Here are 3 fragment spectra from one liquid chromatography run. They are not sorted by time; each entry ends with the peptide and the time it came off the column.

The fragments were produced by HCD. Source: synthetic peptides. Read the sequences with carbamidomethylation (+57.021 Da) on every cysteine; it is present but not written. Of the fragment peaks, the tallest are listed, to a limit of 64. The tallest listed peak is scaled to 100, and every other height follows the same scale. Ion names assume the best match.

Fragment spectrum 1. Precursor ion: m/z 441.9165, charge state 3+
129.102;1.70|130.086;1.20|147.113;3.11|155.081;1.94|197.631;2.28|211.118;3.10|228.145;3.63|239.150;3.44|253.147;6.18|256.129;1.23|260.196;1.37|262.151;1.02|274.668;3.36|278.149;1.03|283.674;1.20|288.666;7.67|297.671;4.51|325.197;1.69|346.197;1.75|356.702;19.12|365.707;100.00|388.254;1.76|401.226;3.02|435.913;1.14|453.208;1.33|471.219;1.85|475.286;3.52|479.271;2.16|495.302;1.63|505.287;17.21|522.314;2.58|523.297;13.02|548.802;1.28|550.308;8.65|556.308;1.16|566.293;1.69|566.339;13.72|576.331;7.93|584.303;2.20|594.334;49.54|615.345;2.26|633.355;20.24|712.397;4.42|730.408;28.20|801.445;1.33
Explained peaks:
147.113,y1 +K
260.196,y2 +L
388.254,y4 +GA
475.286,y5 +S
576.331,y6 +T
633.355,y7 +G
730.408,y8 +P
365.707,y8²⁺
801.445,y9 +A
401.226,y9²⁺
548.802,y12²⁺ +PPT
228.145,b2 +AR
325.197,b3 +P
523.297,b5 +PT
262.151,b5²⁺
594.334,b6 +A
297.671,b6²⁺
346.197,b7²⁺ +P
129.102,y1-H2O
130.086,y1-NH3
615.345,y7-H2O
712.397,y8-H2O
356.702,y8-H2O²⁺
211.118,b2-NH3
505.287,b5-H2O
253.147,b5-H2O²⁺
495.302,a5
566.339,a6
435.913,p-H2O³⁺
155.081,int(PG)
256.129,int(PGT)
471.219,int(PGTSGA)
Interpretation: ARPPTAPGTSGALK
Reliability: very strong
RT: 20.6 min

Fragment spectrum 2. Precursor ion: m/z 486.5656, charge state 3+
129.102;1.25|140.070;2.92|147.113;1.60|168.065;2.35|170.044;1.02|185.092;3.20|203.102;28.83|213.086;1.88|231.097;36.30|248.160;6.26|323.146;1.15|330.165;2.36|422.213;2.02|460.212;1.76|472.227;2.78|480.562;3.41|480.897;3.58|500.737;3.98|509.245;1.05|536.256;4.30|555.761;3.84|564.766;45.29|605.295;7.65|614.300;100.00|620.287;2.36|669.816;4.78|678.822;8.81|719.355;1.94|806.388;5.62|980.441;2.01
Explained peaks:
147.113,y1 +K
248.160,y2 +T
620.287,y5 +NEE
719.355,y6 +V
806.388,y7 +S
472.227,y8²⁺ +H
500.737,y9²⁺ +G
536.256,y10²⁺ +A
564.766,y11²⁺ +G
614.300,y12²⁺ +V
678.822,y13²⁺ +E
231.097,b2 +TE
330.165,b3 +V
129.102,y1-H2O
555.761,y11-H2O²⁺
605.295,y12-H2O²⁺
669.816,y13-H2O²⁺
213.086,b2-H2O
203.102,a2
480.562,p-H2O³⁺
323.146,int(GAGH)
480.897,p-H2O³⁺ M+1
Interpretation: TEVGAGHSVNEETK
Reliability: very strong
RT: 14.7 min

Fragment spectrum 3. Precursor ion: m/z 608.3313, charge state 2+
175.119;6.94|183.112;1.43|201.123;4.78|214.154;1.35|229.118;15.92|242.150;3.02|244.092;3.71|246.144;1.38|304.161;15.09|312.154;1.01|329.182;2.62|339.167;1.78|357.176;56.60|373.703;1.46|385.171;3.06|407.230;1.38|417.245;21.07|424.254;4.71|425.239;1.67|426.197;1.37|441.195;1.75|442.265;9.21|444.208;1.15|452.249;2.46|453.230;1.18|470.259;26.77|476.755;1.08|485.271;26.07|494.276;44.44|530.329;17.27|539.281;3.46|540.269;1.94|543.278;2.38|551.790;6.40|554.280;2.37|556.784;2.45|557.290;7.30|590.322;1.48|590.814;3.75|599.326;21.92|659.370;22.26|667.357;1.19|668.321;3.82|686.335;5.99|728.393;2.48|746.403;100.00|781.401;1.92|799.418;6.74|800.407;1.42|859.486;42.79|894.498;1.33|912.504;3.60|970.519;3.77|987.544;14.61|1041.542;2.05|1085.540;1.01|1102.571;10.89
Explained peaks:
175.119,y1 +R
304.161,y2 +E
417.245,y3 +I
530.329,y4 +I
659.370,y5 +E
746.403,y6 +S
373.703,y6²⁺
859.486,y7 +L
987.544,y8 +Q
494.276,y8²⁺
1102.571,y9 +D
551.790,y9²⁺
229.118,b2 +LD
357.176,b3 +Q
470.259,b4 +L
557.290,b5 +S
686.335,b6 +E
799.418,b7 +I
912.504,b8 +I
1041.542,b9 +E
728.393,y6-H2O
970.519,y8-NH3
485.271,y8-H2O²⁺
1085.540,y9-NH3
543.278,y9-NH3²⁺
339.167,b3-H2O
452.249,b4-H2O
453.230,b4-NH3
539.281,b5-H2O
540.269,b5-NH3
668.321,b6-H2O
781.401,b7-H2O
894.498,b8-H2O
201.123,a2
329.182,a3
442.265,a4
599.326,p-H2O²⁺
214.154,int(QL-CO)
242.150,int(QL)
244.092,int(DQ)
444.208,int(DQLS)
Interpretation: LDQLSEIIER
Reliability: very strong
RT: 42.3 min